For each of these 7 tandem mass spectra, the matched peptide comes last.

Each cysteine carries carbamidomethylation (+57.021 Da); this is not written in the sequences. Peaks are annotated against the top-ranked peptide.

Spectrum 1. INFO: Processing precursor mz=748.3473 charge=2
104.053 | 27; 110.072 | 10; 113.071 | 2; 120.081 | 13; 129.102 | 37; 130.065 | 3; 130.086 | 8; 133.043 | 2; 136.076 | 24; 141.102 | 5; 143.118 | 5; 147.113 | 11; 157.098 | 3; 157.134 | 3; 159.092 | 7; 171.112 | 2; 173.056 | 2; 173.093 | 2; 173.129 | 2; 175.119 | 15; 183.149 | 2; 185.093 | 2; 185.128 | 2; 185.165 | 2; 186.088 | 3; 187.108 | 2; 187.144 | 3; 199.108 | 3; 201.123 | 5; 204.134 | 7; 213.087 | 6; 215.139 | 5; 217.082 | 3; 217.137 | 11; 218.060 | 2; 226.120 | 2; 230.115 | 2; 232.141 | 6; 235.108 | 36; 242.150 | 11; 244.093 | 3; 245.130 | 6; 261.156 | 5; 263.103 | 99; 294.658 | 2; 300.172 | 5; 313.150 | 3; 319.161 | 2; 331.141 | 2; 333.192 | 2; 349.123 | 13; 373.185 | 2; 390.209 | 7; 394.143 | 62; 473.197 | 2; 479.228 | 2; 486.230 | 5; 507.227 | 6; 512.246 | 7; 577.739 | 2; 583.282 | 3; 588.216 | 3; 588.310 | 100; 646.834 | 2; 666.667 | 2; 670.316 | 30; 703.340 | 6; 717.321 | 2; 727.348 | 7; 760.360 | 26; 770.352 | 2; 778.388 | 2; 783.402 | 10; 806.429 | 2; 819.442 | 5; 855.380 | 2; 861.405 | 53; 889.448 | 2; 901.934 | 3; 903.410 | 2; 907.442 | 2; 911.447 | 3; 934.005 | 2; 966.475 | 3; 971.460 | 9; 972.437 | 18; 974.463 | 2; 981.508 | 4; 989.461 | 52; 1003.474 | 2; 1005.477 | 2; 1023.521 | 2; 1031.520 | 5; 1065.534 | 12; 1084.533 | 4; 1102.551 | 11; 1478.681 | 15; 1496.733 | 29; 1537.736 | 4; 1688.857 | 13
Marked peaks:
- 175.119: y1
- 232.141: y2
- 333.192: y3
- 390.209: y4
- 588.310: y6
- 703.340: y7
- 760.360: y8
- 861.405: y9
- 989.461: y10
- 1102.551: y11
- 263.103: b2
- 394.143: b3
- 507.227: b4
- 373.185: y4-NH3
- 971.460: y10-H2O
- 972.437: y10-NH3
- 486.230: y10-H2O^2
- 1084.533: y11-H2O
- 235.108: a2
- 171.112: internal PT-CO
- 173.056: internal GD
- 185.093: internal DP-CO
- 199.108: internal PT
- 213.087: internal DP
- 217.137: internal MI-CO
- 230.115: internal QT
- 242.150: internal IQ
- 245.130: internal MI
- 104.053: imm(M)
- 120.081: imm(F)
Best hit: DFMIQTGDPTGTGR
Probability correct: 99%

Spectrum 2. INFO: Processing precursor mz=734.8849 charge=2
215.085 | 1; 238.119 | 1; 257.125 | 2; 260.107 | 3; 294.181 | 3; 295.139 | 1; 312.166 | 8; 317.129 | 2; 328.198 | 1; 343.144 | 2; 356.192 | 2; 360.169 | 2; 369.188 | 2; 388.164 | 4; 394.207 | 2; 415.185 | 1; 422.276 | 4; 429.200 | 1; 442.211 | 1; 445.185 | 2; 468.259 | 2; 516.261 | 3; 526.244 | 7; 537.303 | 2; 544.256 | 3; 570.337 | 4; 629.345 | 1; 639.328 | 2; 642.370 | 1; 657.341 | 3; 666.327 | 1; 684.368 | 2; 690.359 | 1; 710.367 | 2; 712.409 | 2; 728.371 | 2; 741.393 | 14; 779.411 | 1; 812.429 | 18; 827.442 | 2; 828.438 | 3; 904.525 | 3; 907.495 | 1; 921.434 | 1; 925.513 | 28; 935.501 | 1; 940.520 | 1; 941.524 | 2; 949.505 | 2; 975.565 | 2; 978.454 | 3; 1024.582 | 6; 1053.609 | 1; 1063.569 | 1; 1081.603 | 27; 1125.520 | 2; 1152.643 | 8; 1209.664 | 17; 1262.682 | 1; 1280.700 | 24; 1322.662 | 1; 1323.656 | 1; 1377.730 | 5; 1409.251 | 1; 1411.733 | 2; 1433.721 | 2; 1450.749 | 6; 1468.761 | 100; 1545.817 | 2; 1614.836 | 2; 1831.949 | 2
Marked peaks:
- 294.181: y2
- 422.276: y3
- 537.303: y4
- 684.368: y5
- 741.393: y6
- 812.429: y7
- 925.513: y8
- 1024.582: y9
- 1081.603: y10
- 1152.643: y11
- 1209.664: y12
- 1280.700: y13
- 1411.733: y14
- 260.107: b3
- 317.129: b4
- 388.164: b5
- 445.185: b6
- 544.256: b7
- 657.341: b8
- 728.371: b9
- 1322.662: b14
- 907.495: y8-H2O
- 1262.682: y13-H2O
- 526.244: b7-H2O
- 639.328: b8-H2O
- 710.367: b9-H2O
- 360.169: a5
- 516.261: a7
- 629.345: a8
- 1468.761: precursor
- 257.125: internal AGAG
- 1323.656: b14 isotope
Best hit: GMAGAGVLAGFDKFK
Probability correct: 99%

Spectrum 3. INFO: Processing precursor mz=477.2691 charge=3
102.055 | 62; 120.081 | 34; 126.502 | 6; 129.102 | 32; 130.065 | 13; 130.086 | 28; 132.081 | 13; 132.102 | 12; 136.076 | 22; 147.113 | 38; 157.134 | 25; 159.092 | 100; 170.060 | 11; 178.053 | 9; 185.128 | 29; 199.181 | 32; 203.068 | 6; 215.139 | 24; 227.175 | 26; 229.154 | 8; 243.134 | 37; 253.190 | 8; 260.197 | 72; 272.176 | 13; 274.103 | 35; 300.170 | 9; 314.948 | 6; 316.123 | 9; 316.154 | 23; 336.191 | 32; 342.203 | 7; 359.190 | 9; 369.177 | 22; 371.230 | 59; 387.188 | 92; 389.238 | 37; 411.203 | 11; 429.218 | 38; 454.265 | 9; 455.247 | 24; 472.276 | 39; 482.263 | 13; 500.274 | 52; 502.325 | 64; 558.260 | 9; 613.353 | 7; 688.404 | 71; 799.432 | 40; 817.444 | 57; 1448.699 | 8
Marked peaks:
- 147.113: y1
- 260.197: y2
- 389.238: y3
- 502.325: y4
- 688.404: y5
- 817.444: y6
- 185.128: b2
- 387.188: b4
- 500.274: b5
- 613.353: b6
- 129.102: y1-H2O
- 130.086: y1-NH3
- 371.230: y3-H2O
- 336.191: y5-NH3^2
- 799.432: y6-H2O
- 369.177: b4-H2O
- 482.263: b5-H2O
- 157.134: a2
- 359.190: a4
- 472.276: a5
- 199.181: internal LL-CO
- 203.068: internal SD
- 215.139: internal LE-CO
- 227.175: internal LL
- 243.134: internal LE
- 272.176: internal WI-CO
- 274.103: internal ASD
- 300.170: internal WI
- 342.203: internal DLL
- 558.260: internal EWIE
- 102.055: imm(E)
- 159.092: imm(W)
Best hit: LASDLLEWIEIK
Probability correct: 99%

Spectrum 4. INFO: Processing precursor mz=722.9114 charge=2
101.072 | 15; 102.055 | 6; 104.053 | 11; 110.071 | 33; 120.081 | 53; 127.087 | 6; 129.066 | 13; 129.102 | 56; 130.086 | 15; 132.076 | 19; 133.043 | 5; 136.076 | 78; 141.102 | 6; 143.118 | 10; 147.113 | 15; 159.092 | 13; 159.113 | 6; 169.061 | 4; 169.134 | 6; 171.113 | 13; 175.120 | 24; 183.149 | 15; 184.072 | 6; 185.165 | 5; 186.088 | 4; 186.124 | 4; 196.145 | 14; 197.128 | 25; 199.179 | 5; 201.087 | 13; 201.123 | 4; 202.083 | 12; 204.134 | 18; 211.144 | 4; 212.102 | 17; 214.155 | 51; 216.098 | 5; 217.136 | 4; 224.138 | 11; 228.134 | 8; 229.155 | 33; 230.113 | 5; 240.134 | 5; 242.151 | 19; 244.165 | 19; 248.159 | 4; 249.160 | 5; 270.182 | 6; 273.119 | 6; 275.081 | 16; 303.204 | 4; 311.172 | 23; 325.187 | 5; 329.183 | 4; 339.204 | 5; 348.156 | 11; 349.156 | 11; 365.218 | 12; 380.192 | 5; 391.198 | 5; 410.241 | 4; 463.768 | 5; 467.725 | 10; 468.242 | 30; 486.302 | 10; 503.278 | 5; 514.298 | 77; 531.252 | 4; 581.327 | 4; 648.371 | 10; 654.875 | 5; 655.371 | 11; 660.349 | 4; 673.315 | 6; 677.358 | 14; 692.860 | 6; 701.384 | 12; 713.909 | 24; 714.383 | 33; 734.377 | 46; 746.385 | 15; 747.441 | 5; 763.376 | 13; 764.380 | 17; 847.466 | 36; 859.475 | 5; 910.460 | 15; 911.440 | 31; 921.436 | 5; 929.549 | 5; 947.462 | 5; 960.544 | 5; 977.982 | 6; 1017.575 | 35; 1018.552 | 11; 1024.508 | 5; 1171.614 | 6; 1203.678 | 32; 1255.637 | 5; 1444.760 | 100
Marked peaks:
- 147.113: y1
- 204.134: y2
- 303.204: y3
- 514.298: y5
- 677.358: y6
- 734.377: y7
- 847.466: y8
- 960.544: y9
- 1017.575: y10
- 1203.678: y12
- 242.151: b2
- 329.183: b3
- 129.102: y1-H2O
- 130.086: y1-NH3
- 186.124: y2-H2O
- 224.138: b2-H2O
- 311.172: b3-H2O
- 410.241: b4-H2O
- 468.242: b5-NH3
- 581.327: b6-NH3
- 101.072: a1
- 214.155: a2
- 713.909: precursor-H2O^2
- 270.182: internal VGL
- 136.076: imm(Y)
Best hit: QISVGLIGYPNVGK
Probability correct: 99%

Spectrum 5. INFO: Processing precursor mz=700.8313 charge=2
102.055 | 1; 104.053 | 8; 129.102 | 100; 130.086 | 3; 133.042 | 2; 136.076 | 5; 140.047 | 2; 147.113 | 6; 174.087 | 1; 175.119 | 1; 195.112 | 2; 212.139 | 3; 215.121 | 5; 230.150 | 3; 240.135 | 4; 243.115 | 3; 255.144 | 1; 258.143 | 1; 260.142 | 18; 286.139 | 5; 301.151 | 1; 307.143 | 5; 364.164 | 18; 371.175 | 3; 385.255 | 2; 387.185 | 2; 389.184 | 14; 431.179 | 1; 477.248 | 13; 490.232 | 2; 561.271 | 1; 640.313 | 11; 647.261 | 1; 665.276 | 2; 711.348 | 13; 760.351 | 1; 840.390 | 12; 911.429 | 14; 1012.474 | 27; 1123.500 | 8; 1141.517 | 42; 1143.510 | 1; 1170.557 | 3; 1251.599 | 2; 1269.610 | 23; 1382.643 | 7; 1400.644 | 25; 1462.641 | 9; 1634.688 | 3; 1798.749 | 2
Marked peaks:
- 147.113: y1
- 307.143: y2
- 364.164: y3
- 477.248: y4
- 640.313: y5
- 711.348: y6
- 840.390: y7
- 911.429: y8
- 1012.474: y9
- 1141.517: y10
- 1269.610: y11
- 260.142: b2
- 389.184: b3
- 490.232: b4
- 561.271: b5
- 129.102: y1-H2O
- 130.086: y1-NH3
- 1123.500: y10-H2O
- 1251.599: y11-H2O
- 243.115: b2-NH3
- 371.175: b3-H2O
- 1400.644: precursor
- 230.150: internal KE-CO
- 240.135: internal KE-H2O
- 258.143: internal KE
- 431.179: internal ETAE
- 102.055: imm(E)
- 104.053: imm(M)
- 133.042: imm(C(cam))
- 136.076: imm(Y)
Best hit: MKETAEAYLGCK
Probability correct: 99%

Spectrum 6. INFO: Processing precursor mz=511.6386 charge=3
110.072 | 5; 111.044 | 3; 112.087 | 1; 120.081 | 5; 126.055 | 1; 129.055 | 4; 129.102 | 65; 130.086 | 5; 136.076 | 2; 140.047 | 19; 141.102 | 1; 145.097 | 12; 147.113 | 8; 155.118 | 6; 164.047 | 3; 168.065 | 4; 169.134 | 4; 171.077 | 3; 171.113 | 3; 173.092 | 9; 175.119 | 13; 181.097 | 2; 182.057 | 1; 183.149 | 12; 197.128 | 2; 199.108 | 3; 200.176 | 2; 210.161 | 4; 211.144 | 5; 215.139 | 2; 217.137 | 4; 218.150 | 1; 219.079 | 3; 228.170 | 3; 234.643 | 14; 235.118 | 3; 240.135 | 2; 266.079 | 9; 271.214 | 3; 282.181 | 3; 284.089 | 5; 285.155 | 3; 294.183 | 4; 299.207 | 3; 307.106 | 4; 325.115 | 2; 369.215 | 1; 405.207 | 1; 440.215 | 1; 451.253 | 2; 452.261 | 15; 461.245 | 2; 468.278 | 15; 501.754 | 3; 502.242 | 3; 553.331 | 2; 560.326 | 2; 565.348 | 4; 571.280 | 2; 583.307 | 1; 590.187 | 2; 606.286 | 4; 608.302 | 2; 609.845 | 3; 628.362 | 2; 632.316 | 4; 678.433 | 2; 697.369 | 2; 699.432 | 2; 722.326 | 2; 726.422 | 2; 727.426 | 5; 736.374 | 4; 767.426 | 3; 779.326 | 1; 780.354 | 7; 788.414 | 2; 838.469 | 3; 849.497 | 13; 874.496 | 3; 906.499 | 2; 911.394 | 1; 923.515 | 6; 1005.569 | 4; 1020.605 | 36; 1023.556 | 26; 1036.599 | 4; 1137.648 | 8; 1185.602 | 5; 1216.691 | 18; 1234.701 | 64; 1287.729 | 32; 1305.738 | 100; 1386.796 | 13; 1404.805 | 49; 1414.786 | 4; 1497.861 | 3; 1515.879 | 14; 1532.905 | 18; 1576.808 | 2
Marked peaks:
- 175.119: y1
- 468.278: y3
- 234.643: y3^2
- 583.307: y4
- 923.515: y8
- 1036.599: y9
- 1137.648: y10
- 1234.701: y11
- 1305.738: y12
- 1404.805: y13
- 228.170: b2
- 299.207: b3
- 451.253: y3-NH3
- 560.326: y10-H2O^2
- 1216.691: y11-H2O
- 1287.729: y12-H2O
- 1386.796: y13-H2O
- 210.161: b2-H2O
- 211.144: b2-NH3
- 282.181: b3-NH3
- 141.102: b3-H2O^2
- 200.176: a2
- 271.214: a3
- 1532.905: precursor
- 171.113: internal VA
- 181.097: internal PT-H2O
- 197.128: internal TI-H2O
- 199.108: internal PT
- 215.139: internal TI
- 369.215: internal VAPT
- 553.331: internal PTIGIA
- 110.072: imm(H)
- 112.087: imm(R-NH3)
Best hit: KVAPTIGIAVDHRR
Probability correct: 99%

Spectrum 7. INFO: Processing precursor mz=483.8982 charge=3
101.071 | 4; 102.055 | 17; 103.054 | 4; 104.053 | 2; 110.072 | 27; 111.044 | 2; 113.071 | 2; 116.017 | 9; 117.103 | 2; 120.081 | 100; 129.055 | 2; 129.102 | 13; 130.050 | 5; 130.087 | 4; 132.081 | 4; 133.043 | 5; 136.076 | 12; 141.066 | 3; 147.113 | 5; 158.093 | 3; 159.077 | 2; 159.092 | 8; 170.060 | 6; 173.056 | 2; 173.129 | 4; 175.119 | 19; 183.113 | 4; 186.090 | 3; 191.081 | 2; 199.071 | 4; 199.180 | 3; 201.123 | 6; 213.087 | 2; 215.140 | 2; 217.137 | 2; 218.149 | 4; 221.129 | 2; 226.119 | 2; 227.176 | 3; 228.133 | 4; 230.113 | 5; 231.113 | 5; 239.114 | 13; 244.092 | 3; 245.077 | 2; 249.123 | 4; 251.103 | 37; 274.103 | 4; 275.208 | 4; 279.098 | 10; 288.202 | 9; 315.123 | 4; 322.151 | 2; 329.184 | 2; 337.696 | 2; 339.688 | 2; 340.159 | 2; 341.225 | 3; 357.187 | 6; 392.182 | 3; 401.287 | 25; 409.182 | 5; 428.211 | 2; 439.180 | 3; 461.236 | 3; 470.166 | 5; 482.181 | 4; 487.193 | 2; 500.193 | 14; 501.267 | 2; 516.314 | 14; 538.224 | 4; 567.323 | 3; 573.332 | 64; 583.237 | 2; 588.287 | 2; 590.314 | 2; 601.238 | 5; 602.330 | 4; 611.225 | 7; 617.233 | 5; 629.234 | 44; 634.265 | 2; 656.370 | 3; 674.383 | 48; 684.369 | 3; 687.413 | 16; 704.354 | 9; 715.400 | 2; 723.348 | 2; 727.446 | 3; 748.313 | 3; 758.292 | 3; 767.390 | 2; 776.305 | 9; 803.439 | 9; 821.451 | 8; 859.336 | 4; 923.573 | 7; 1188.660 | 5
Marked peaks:
- 175.119: y1
- 288.202: y2
- 401.287: y3
- 516.314: y4
- 573.332: y5
- 674.383: y6
- 337.696: y6^2
- 821.451: y7
- 239.114: b2
- 340.159: b3
- 500.193: b4
- 629.234: b5
- 315.123: b5^2
- 776.305: b6
- 439.180: b7^2
- 158.093: y1-NH3
- 656.370: y6-H2O
- 329.184: y6-NH3^2
- 803.439: y7-H2O
- 322.151: b3-H2O
- 482.181: b4-H2O
- 611.225: b5-H2O
- 758.292: b6-H2O
- 859.336: b7-H2O
- 601.238: a5
- 748.313: a6
- 141.066: internal TG-H2O
- 159.077: internal TG
- 173.056: internal GD
- 199.180: internal IL-CO
- 221.129: internal FT-CO
- 227.176: internal IL
- 231.113: internal FT-H2O
- 249.123: internal FT
- 274.103: internal TGD
- 102.055: imm(E)
- 110.072: imm(H)
- 120.081: imm(F)
- 133.043: imm(C(cam))
Best hit: HTTCEFTGDILR
Probability correct: 99%

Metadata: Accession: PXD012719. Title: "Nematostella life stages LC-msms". Species of origin: Nematostella vectensis. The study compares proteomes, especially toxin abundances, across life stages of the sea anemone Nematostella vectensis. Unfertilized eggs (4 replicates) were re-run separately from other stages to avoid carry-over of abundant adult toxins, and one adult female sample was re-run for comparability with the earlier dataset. Digestion was done with trypsin. Tandem mass spectra were obtained on Q Exactive. These are deconvoluted peaks, so an ion of higher charge, the precursor included, can appear at its 1+ m/z.